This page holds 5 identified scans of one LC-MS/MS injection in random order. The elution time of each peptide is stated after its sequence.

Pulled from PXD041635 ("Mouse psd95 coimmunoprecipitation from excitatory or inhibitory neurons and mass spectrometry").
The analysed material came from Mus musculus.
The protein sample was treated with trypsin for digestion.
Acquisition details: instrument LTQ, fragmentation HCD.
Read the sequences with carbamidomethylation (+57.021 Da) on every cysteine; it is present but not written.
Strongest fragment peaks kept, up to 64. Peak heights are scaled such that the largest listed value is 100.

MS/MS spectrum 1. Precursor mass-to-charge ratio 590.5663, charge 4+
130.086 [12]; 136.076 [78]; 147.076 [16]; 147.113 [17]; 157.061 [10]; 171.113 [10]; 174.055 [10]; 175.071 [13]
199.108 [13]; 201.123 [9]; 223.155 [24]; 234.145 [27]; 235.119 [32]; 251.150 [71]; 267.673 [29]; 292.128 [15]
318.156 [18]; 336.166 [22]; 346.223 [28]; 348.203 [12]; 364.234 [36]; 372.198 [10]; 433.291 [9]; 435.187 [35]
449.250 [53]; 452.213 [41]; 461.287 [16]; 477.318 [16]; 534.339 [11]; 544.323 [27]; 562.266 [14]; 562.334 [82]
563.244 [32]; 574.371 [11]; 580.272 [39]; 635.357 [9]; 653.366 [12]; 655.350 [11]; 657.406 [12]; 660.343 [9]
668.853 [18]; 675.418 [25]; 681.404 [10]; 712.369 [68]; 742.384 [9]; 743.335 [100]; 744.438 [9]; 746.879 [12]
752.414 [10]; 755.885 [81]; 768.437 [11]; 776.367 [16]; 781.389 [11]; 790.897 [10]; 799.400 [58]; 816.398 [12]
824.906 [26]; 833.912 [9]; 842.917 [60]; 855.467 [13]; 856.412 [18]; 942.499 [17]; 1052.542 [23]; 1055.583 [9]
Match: TPHLILSSSSQRPVIYQW(+31.99)SK
Assignment confidence: high, 90%
Close rivals: -
Fragment assignments: 743.335 -> y_5, 562.334 -> b_5, 755.885 -> y_12^2, 136.076 -> Imm-Y, 251.150 -> int. HL, 712.369 -> y_11^2, 842.917 -> y_14^2, 799.400 -> y_13^2, 449.250 -> b_4, 452.213 -> y_3, 580.272 -> y_4, 364.234 -> int. HLI, 435.187 -> y_3-NH3, 235.119 -> int. PH, 563.244 -> y_4-NH3, 234.145 -> y_2, 544.323 -> b_5-H2O, 675.418 -> b_6, 223.155 -> int. HL-CO, 1052.542 -> y_8, 336.166 -> b_3, 668.853 -> y_10^2, 856.412 -> y_6, 318.156 -> b_3-H2O, 147.113 -> y_1, 461.287 -> int. PHLI, 147.076 -> int. SS-CO, 477.318 -> int. HLIL, 292.128 -> int. YQ, 562.266 -> y_4-H2O, 199.108 -> b_2, 175.071 -> int. SS, 130.086 -> y_1-NH3, 348.203 -> int. PHL, 657.406 -> b_6-H2O, 746.879 -> y_12-H2O^2, 534.339 -> a_5, 574.371 -> int. PHLIL, 752.414 -> b_14^2, 372.198 -> int. SQR, 157.061 -> int. SS-H2O, 171.113 -> a_2, 744.438 -> b_7-H2O, 660.343 -> y_10-NH3^2, 201.123 -> int. LS, 833.912 -> y_14-H2O^2
Retention time: 53.5 min

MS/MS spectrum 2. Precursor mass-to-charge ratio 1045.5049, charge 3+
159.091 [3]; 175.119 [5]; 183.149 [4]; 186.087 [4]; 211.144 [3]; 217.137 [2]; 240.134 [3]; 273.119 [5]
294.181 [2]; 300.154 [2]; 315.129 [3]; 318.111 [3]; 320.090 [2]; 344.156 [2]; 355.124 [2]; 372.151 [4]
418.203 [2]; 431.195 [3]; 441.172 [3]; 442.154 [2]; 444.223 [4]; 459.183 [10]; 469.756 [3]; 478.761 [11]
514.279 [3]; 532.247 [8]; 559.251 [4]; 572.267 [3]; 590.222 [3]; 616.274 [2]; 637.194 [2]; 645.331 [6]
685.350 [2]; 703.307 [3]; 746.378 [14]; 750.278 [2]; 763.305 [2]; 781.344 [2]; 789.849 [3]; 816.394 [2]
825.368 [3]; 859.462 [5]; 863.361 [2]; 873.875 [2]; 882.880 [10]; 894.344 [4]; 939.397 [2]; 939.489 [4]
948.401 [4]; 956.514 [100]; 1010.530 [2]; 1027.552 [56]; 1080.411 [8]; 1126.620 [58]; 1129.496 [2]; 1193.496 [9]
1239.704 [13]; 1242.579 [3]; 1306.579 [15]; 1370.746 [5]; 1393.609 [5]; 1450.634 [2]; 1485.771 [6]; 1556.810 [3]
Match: KEWN(+0.98)GM(+15.99)MGELLSGQADMIVAPLTINNER
Assignment confidence: high, 90%
Close rivals: KEWN(+0.98)GMM(+15.99)GELLSGQADMIVAPLTINNER (very low, 5%)
Fragment assignments, taking the likeliest candidate: 956.514 -> y_8, 1126.620 -> y_10, 1027.552 -> y_9, 1306.579 -> b_11, 746.378 -> y_6, 1239.704 -> y_11, 478.761 -> y_8^2, 882.880 -> b_16^2, 1193.496 -> b_10, 1080.411 -> b_9, 532.247 -> y_4, 1485.771 -> y_13, 645.331 -> y_5, 1393.609 -> b_12, 859.462 -> y_7, 273.119 -> int. SGQ, 175.119 -> y_1, 1370.746 -> y_12, 372.151 -> int. GQAD, 183.149 -> int. PL-CO, 444.223 -> b_3, 939.489 -> y_8-NH3, 948.401 -> b_17^2, 894.344 -> b_7, 186.087 -> int. GQ, 559.251 -> b_4, 514.279 -> y_9^2, 318.111 -> int. MGE, 825.368 -> b_15^2, 159.091 -> Imm-W, 315.129 -> int. QAD, 1242.579 -> b_11-CH4SO, 789.849 -> b_14^2, 1556.810 -> y_14, 240.134 -> b_2-H2O, 431.195 -> int. MGEL, 469.756 -> y_8-H2O^2, 211.144 -> int. PL, 763.305 -> b_6, 344.156 -> int. SGQA, 873.875 -> b_16-H2O^2, 320.090 -> int. N(+0.98)GM(+15.99), 1129.496 -> b_10-CH4SO, 1450.634 -> b_13, 616.274 -> b_5, 1010.530 -> y_9-NH3, 418.203 -> y_3, 939.397 -> b_17-H2O^2, 300.154 -> int. GEL
Retention time: 69.6 min

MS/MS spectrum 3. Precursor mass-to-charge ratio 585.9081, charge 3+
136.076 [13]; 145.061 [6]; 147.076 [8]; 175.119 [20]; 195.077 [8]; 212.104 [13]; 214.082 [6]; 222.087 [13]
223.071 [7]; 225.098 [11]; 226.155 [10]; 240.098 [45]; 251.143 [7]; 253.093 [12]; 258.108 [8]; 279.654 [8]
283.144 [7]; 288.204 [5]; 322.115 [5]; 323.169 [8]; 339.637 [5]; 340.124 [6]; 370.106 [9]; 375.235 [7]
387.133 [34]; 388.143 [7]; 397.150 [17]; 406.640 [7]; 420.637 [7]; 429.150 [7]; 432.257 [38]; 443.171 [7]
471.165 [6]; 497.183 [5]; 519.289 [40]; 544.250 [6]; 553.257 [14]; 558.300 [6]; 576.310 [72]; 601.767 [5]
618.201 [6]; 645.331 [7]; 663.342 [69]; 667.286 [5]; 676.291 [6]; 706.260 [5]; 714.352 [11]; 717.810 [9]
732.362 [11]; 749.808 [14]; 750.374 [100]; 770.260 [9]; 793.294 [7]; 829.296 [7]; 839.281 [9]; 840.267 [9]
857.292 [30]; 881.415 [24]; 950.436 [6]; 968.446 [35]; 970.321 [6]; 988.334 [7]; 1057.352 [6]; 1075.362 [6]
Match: EQM(+15.99)MN(+0.98)HSMSSGSGSLR
Assignment confidence: high, 95%
Close rivals: -
Fragment assignments: 750.374 -> y_8, 576.310 -> y_6, 663.342 -> y_7, 240.098 -> b_2-H2O, 519.289 -> y_5, 432.257 -> y_4, 968.446 -> y_10, 387.133 -> b_3-H2O, 857.292 -> b_7-H2O, 881.415 -> y_9, 175.119 -> y_1, 553.257 -> y_11^2, 749.808 -> y_14^2, 253.093 -> int. N(+0.98)H, 225.098 -> int. HS, 732.362 -> y_8-H2O, 770.260 -> b_6-H2O, 717.810 -> y_14-CH4SO^2, 258.108 -> b_2, 279.654 -> y_6-H2O^2, 323.169 -> y_7-H2O^2, 645.331 -> y_7-H2O, 443.171 -> int. HSMS, 988.334 -> b_8-H2O, 375.235 -> y_3, 251.143 -> y_5-H2O^2, 429.150 -> b_7-H2O^2, 145.061 -> int. SG, 471.165 -> int. MN(+0.98)HS, 676.291 -> y_13^2, 340.124 -> int. N(+0.98)HS, 558.300 -> y_6-H2O, 544.250 -> y_11-H2O^2, 1075.362 -> b_9-H2O, 950.436 -> y_10-H2O, 667.286 -> y_13-H2O^2, 601.767 -> y_12-H2O^2, 288.204 -> y_2, 322.115 -> int. N(+0.98)HS-H2O
Retention time: 15.0 min

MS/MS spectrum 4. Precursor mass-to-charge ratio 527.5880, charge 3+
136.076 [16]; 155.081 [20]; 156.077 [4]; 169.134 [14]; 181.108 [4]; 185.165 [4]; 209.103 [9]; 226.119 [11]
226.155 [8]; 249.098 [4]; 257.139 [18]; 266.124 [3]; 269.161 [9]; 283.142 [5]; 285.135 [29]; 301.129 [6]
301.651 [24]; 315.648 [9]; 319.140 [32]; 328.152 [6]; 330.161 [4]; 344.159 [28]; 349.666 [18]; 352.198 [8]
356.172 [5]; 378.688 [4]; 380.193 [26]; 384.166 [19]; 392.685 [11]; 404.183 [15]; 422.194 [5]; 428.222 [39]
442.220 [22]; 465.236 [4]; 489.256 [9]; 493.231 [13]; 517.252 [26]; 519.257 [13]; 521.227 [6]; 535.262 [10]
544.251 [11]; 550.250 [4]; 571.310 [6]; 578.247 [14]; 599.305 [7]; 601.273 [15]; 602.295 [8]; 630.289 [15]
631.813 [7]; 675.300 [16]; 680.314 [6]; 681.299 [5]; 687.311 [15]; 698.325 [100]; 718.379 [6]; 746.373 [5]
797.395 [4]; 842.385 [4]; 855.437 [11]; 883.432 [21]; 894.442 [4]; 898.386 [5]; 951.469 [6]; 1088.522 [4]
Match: HFHAHGPVPGPQHY
Assignment confidence: very high, 99%
Close rivals: -
Fragment assignments: 698.325 -> y_6, 319.140 -> y_2, 285.135 -> b_2, 344.159 -> b_6^2, 517.252 -> int. PGPQH, 380.193 -> int. PGPQ, 442.220 -> b_8^2, 883.432 -> b_8, 155.081 -> int. GP, 349.666 -> y_6^2, 257.139 -> a_2, 136.076 -> Imm-Y, 601.273 -> y_5, 630.289 -> b_5, 404.183 -> b_3-H2O, 687.311 -> b_6, 493.231 -> b_4, 519.257 -> b_10^2, 226.119 -> int. PQ, 855.437 -> a_8, 392.685 -> b_7^2, 544.251 -> y_4, 209.103 -> int. HA, 315.648 -> b_5^2, 602.295 -> a_5, 631.813 -> b_12^2, 951.469 -> y_9, 301.129 -> y_2-H2O, 283.142 -> int. GPQ, 356.172 -> int. FHA, 681.299 -> y_6-NH3, 422.194 -> b_3, 181.108 -> int. HA-CO, 797.395 -> y_7, 894.442 -> y_8, 465.236 -> a_4, 1088.522 -> y_10, 266.124 -> int. QH
Retention time: 18.9 min

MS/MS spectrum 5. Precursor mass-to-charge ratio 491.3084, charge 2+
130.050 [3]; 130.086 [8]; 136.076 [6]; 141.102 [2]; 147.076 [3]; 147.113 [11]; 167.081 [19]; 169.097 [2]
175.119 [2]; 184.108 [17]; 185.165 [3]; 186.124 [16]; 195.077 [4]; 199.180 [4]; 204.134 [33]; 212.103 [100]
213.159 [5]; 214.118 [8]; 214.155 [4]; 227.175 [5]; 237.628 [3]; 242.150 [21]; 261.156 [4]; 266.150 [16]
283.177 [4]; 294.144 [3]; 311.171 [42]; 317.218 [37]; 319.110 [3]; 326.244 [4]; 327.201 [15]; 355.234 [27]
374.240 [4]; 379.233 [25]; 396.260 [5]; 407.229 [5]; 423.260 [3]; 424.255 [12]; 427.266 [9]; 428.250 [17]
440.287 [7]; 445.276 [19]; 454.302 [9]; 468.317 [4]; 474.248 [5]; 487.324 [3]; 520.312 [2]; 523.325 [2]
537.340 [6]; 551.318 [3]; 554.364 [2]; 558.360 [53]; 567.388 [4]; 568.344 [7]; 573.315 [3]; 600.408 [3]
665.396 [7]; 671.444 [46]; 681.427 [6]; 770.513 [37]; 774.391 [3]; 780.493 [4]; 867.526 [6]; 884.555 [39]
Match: PNVILQIGK
Assignment confidence: very high, 99%
Close rivals: -
Fragment assignments: 212.103 -> b_2, 558.360 -> y_5, 671.444 -> y_6, 311.171 -> b_3, 884.555 -> y_8, 317.218 -> y_3, 770.513 -> y_7, 204.134 -> y_2, 355.234 -> int. ILQ, 242.150 -> int. LQ, 445.276 -> y_4, 428.250 -> y_4-NH3, 184.108 -> a_2, 186.124 -> y_2-H2O, 327.201 -> int. NVI, 424.255 -> b_4, 147.113 -> y_1, 454.302 -> int. VILQ, 427.266 -> y_4-H2O, 130.086 -> y_1-NH3, 214.118 -> int. NV, 440.287 -> int. NVIL, 665.396 -> b_6, 867.526 -> y_8-NH3, 537.340 -> b_5, 396.260 -> a_4, 213.159 -> int. VI, 407.229 -> b_4-NH3, 227.175 -> int. IL, 283.177 -> a_3, 195.077 -> b_2-NH3, 199.180 -> int. IL-CO, 468.317 -> int. ILQI, 214.155 -> int. LQ-CO, 326.244 -> int. VIL, 185.165 -> int. VI-CO, 294.144 -> b_3-NH3, 520.312 -> b_5-NH3
Retention time: 45.2 min